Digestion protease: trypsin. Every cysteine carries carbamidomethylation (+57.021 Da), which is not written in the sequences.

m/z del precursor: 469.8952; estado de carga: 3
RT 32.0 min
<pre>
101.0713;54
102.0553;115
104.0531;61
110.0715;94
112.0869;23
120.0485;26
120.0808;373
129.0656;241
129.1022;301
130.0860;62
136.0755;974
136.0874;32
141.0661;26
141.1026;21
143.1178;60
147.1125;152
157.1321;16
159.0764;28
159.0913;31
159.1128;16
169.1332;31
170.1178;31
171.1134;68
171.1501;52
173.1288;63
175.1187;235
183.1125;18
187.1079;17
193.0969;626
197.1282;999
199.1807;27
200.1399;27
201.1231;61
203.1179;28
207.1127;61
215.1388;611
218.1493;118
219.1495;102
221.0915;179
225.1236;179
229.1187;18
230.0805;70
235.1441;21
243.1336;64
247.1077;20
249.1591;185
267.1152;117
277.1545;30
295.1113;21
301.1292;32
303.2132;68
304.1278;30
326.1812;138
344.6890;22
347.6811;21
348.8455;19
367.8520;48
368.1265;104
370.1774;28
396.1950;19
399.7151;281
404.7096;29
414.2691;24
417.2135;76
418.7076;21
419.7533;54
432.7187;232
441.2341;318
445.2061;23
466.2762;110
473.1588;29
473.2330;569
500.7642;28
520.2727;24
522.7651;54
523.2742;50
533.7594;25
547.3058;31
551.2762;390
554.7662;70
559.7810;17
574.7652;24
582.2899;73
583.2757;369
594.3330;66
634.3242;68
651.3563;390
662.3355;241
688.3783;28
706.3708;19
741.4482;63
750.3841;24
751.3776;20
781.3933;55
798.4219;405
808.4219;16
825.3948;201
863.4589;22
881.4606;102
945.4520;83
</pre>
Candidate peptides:
#1 EIGYMYGQYKR - 99%
Formula: C64H94N16O18S | Theoretical neutral mass: 1406.6653 Da | Bond coverage: 8 of 10 | Observed mass: 1406.664 Da
Explained peaks: 175.1187 is y1 +R; 303.2132 is y2 +K; 466.2762 is y3 +Y; 594.3330 is y4 +Q; 651.3563 is y5 +G; 326.1812 is y5++; 945.4520 is y7 +MY; 473.2330 is y7++; 554.7662 is y8++ +Y; 370.1774 is y8+++; 583.2757 is y9++ +G; 243.1336 is b2 +EI; 634.3242 is y5-NH3; 574.7652 is y9-NH3++; 225.1236 is b2-H2O; 445.2061 is b4-H2O; 102.0553 is a1; 215.1388 is a2; 101.0713 is imm(Q); 104.0531 is imm(M); 112.0869 is imm(R-NH3); 136.0755 is imm(Y)